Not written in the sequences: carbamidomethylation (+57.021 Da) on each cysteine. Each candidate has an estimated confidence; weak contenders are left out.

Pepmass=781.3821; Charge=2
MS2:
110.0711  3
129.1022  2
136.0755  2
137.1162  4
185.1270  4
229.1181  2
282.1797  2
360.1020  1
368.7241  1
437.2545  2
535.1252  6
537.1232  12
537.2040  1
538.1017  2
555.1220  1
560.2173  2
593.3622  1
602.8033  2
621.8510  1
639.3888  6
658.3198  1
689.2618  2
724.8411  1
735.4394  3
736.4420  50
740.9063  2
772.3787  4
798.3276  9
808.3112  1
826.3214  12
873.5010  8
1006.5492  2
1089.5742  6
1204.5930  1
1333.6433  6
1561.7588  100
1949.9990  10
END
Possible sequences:
- LDEDSEHPPMILR[+10.0083] 99%
Modifications: a heavy SILAC label on R13 | Elemental formula: C60[13C]6H106N14[15N]4O23S | Explained intensity: 81% | Protein: WD repeat domain phosphoinositide-interacting protein 2 (WIPI2, Q9Y4P8) | Taxon: Homo sapiens
Annotated peaks: precursor (1561.7588), y6 (736.4420), b7 (826.3214), a7 (798.3276), y7 (873.5010), y11 (1333.6433), y5 (639.3888), y9 (1089.5742), precursor-H2O^2 (772.3787), y1 (185.1270), imm H (110.0711), y7^2 (437.2545), y10^2 (602.8033), b6 (689.2618), b2 (229.1181), b5 (560.2173), b7-H2O (808.3112), y6^2 (368.7241), y11-H2O^2 (658.3198), y12^2 (724.8411), int. DED (360.1020), y10 (1204.5930)

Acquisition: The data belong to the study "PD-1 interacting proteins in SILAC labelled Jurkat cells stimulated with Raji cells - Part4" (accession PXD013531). Material from Homo sapiens was analysed. The sample: strain: Jurkat T cells with heavy-labelled Raji B cells; material: PD-1-OST affinity-purified complexes from cell lysate; extract: Strep-Tactin affinity purification. Proteins were cut into peptides with trypsin. The measurements were made on Orbitrap Fusion Lumos. Charge deconvolution was applied to those fragments whose charge was readable.